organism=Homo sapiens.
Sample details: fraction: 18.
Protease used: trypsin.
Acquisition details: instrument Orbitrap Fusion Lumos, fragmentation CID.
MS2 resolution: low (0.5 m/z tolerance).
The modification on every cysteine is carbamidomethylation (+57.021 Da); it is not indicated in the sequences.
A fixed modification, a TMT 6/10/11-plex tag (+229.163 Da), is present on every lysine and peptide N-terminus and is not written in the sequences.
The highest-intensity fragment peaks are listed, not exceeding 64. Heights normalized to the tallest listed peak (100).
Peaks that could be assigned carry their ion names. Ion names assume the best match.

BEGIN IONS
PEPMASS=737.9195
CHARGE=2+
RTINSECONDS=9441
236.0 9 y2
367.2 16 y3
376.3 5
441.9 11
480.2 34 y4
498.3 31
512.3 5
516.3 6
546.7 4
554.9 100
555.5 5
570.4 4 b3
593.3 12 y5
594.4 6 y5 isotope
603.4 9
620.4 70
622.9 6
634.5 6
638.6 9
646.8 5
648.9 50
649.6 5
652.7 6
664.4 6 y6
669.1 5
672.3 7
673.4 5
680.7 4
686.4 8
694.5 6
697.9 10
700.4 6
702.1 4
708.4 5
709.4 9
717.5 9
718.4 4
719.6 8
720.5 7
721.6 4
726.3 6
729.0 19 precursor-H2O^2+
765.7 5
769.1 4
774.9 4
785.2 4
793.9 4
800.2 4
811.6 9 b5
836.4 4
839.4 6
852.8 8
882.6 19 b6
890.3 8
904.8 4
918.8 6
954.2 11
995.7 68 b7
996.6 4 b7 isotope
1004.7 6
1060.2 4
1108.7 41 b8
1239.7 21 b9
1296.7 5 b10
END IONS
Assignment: IVQQIAILMGC
Assignment confidence: 99%
Molecular formula: C62[13C]4H116N15[15N]O17S2 | Precursor mass error: -0.4 ppm | Bond coverage: 7 of 10 | Species: Homo sapiens